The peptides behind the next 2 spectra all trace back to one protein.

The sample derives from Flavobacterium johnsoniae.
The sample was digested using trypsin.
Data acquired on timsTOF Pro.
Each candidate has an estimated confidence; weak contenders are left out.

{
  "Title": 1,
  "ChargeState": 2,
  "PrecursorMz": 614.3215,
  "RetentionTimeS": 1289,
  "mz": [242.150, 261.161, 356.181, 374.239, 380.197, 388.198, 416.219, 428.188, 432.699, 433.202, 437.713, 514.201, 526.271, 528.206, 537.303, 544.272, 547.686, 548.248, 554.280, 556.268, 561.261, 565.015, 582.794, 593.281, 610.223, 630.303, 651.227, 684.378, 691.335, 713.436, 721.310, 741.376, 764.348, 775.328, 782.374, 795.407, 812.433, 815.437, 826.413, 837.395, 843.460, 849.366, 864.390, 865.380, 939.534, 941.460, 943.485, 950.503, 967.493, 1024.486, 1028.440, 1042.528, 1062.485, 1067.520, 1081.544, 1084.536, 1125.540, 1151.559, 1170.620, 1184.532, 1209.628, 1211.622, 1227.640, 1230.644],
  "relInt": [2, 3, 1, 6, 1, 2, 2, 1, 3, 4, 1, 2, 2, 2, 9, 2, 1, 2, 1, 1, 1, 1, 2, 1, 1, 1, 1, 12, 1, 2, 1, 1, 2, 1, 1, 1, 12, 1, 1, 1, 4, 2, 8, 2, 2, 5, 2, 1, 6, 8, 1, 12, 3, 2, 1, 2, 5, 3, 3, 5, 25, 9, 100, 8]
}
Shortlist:
#1 GKTEQFYLGGK	near certain
Ions assigned: {"y4": 374.239, "y5": 537.303, "y6": 684.378, "y7": 812.433, "y8": 941.460, "y9": 1042.528, "y10": 1170.620, "b4": 416.219, "b5": 544.272, "b6": 691.335, "b8": 967.493, "b10": 1081.544, "y7-17": 795.407, "b5-18": 526.271, "prec": 1227.640}

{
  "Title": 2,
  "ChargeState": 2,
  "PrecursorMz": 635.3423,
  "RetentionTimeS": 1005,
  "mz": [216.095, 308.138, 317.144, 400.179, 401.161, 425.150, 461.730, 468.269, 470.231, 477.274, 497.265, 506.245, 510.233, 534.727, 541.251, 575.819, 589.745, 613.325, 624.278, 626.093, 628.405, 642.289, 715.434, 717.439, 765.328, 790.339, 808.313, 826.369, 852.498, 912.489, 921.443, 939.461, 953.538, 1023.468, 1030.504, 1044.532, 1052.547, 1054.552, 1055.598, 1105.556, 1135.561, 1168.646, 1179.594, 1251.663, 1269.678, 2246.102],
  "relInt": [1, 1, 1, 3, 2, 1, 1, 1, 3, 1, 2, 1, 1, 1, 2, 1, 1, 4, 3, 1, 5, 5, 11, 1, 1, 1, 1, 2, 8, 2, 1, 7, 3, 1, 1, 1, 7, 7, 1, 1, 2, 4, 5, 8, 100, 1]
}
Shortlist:
#1 TNTTHSPSILAK	near certain
Ions assigned: {"y6": 628.405, "y7": 715.434, "y8": 852.498, "y9": 953.538, "y9(2+)": 477.274, "y11": 1168.646, "b2": 216.095, "b3": 317.144, "b6": 642.289, "b8": 826.369, "b9": 939.461, "b9(2+)": 470.231, "b10": 1052.547, "y9-18(2+)": 468.269, "y11-18(2+)": 575.819, "b4-18": 400.179, "b4-17": 401.161, "b6-18": 624.278, "b9-18": 921.443, "b11-18": 1105.556, "prec": 1269.678}

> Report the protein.
Porin (SAMN05444388_101124, A0A1M5FVJ1).

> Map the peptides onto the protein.
TNTTHSPSILAK (243-254), GKTEQFYLGGK (395-405).

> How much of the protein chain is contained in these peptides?
Residues covered: 23; residues in the protein: 483; coverage: 5%.